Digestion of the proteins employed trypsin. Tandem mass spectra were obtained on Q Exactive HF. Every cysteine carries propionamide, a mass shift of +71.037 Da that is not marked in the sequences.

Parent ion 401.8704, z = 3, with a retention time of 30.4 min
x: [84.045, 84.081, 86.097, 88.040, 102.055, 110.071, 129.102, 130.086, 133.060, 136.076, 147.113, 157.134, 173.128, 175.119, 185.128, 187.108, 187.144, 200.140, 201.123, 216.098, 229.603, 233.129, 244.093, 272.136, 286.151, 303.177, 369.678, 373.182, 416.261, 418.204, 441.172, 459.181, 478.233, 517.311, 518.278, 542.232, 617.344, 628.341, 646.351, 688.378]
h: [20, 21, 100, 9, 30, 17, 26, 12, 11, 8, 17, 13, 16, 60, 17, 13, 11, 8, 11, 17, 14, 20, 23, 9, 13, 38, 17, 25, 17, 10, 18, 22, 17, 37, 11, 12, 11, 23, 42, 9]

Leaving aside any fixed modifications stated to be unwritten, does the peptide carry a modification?
No modifications to list.

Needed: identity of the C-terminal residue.
That is arginine (R).

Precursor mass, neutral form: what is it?
With 1.00728 as the proton mass, (m/z − 1.00728) × 3 = 1202.589 Da.

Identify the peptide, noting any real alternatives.
1. DQNTVETLQR (prob. 99%)

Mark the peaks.
m/z 86.097: imm(L/I)
m/z 175.119: y1
m/z 646.351: y5
m/z 303.177: y2
m/z 517.311: y4
m/z 102.055: imm(E)
m/z 628.341: y5-H2O
m/z 244.093: b2
m/z 459.181: b4
m/z 84.045: imm(E-H2O)
m/z 441.172: b4-H2O
m/z 416.261: y3
m/z 216.098: a2
m/z 173.128: internal TV-CO
m/z 286.151: y2-NH3
m/z 201.123: internal TV
m/z 88.040: a1

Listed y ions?
y1, y2, y3, y4 and y5.

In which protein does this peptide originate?
Spectrin beta chain (SPTBN1, A0A3Q1MXU7), residues 1834 to 1843.

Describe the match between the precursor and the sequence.
Using the theoretical m/z of 401.8703, one obtains an error of +0.2 ppm.